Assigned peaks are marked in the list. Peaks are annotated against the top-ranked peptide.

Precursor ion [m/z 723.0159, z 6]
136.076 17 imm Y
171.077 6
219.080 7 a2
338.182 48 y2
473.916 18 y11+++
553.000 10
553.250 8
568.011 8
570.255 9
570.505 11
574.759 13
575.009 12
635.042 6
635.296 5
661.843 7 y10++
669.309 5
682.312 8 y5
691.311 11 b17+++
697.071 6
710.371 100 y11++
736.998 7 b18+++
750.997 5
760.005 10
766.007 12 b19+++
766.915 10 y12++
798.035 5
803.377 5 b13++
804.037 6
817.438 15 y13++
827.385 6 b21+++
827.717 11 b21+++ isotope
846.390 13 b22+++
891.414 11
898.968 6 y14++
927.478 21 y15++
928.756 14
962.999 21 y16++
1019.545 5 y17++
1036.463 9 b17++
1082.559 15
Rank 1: DMFRKNEEVYGVHSTYDHSLAGYTLPLQRKDTQDYR
Estimated confidence: strong, 90%
Next best: n/a
PTMs: none
Precursor mass error: -3.2 ppm
Intensity explained: 69%
Bonds covered: 13 of 35
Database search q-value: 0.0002
Protein match: Ataxin-2-like protein (LOC113495904, A0A7E5VQT9)
Residues: 181-216
Order not fixed by the main ion series: D1-H13, S14-D17, L27-D31, T32-D34, Y35-R36

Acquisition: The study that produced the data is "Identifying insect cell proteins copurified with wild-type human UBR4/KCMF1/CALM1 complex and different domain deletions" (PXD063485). The sample is from Trichoplusia ni. Human UBR4/KCMF1/CALM1 E4 ubiquitin ligase complexes (wild type and deletions of the KCMF1 ZZ-DZB domain, the UBR4 BS2 domain or the UBR4 UBL domain) were purified from insect cells. LC-MS identified insect proteins that copurify with the complexes, looking for proteins lost on domain deletion. Digests with three proteases were used to map the native N-termini of the copurified proteins. Each run is a combined search result covering several complex variants. Experimental condition: strain: High Five cells; material: purified recombinant human UBR4/KCMF1/CALM1 complex with copurified insect proteins; extract: HisTrap affinity and size-exclusion purification. Proteolysis: Asp-N. MS instrument: Orbitrap Exploris 480 | fragmentation: HCD.